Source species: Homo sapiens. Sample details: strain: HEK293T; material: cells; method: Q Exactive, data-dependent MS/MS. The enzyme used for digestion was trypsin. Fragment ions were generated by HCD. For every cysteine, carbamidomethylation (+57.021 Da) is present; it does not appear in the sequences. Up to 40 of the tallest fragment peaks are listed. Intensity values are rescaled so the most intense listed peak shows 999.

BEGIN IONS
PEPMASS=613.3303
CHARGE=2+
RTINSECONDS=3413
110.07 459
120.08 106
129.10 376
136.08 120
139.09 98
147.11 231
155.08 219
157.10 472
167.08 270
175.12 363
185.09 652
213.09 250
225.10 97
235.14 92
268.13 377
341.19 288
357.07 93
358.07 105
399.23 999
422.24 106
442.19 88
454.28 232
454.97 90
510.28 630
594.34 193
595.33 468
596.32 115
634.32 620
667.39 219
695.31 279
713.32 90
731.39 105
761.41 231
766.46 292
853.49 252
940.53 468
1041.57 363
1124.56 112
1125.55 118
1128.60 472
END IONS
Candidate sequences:
1. PSTSSVNVLGHK (99%)
Modified residues: none | Calculated mass: 1224.6463 Da | Cleavages seen: 9 of 11
Assignments: [(185.09, "b2"), (157.10, "a2"), (1128.60, "y11"), (940.53, "y9"), (110.07, "immonium H"), (268.13, "b3-H2O"), (129.10, "y1-H2O"), (1041.57, "y10"), (766.46, "y7"), (341.19, "y3"), (167.08, "b2-H2O"), (853.49, "y8"), (454.28, "y4"), (147.11, "y1"), (667.39, "y6"), (442.19, "b5-H2O")]